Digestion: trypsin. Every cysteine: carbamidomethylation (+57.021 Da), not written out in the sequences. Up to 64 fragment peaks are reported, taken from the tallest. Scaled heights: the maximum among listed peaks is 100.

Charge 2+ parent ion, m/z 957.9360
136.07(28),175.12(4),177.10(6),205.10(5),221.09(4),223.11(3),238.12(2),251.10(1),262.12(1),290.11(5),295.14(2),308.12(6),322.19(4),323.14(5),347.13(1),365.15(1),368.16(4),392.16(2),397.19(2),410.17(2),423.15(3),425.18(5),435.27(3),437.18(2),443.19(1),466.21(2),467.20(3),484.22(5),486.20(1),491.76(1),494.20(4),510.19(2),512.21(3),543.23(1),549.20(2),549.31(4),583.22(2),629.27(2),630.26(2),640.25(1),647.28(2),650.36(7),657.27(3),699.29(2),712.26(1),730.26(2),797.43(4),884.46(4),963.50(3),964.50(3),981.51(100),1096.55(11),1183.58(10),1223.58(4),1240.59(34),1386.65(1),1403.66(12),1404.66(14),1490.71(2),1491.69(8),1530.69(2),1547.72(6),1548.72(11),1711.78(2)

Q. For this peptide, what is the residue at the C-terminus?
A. R (arginine).

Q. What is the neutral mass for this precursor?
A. Subtract 1.00728 from the m/z and multiply the result by 2: 1913.857 Da.

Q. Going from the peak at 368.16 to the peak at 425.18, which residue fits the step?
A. Here the gap is 57.02, a match for glycine (G) with its residue mass of 57.02.

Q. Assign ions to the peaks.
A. 175.12 -> y1 +R, 322.19 -> y2 +F, 435.27 -> y3 +L, 549.31 -> y4 +N, 650.36 -> y5 +T, 797.43 -> y6 +F, 884.46 -> y7 +S, 981.51 -> y8 +P, 1096.55 -> y9 +D, 1183.58 -> y10 +S, 1240.59 -> y11 +G, 1403.66 -> y12 +Y, 1547.72 -> y14 +GS, 205.10 -> b2 +GF, 368.16 -> b3 +Y, 425.18 -> b4 +G, 512.21 -> b5 +S, 963.50 -> y8-18, 1223.58 -> y11-17, 1530.69 -> y14-17, 494.20 -> b5-18, 657.27 -> b6-18, 177.10 -> a2, 397.19 -> a4, 484.22 -> a5, 221.09 -> internal YG, 223.11 -> internal SY-28, 251.10 -> internal SY, 290.11 -> internal YGS-18, 308.12 -> internal YGS, 365.15 -> internal GSYG, 423.15 -> internal YGSD, 964.50 -> y8-18+i, 1404.66 -> y12+i, 1548.72 -> y14+i

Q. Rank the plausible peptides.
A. GFYGSYGSDPSFTNLFR, probability 99%

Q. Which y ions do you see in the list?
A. y1, y2, y3, y4, y5, y6, y7, y8, y9, y10, y11, y12 and y14.

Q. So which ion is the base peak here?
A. m/z 981.51 is y8: the last 8 residues (PSFTNLFR), charge 1+.

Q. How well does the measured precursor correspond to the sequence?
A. Calculated m/z 957.9365 implies an error of -0.5 ppm.

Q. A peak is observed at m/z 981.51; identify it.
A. m/z 981.51: y8, the last 8 residues (PSFTNLFR), charge 1+.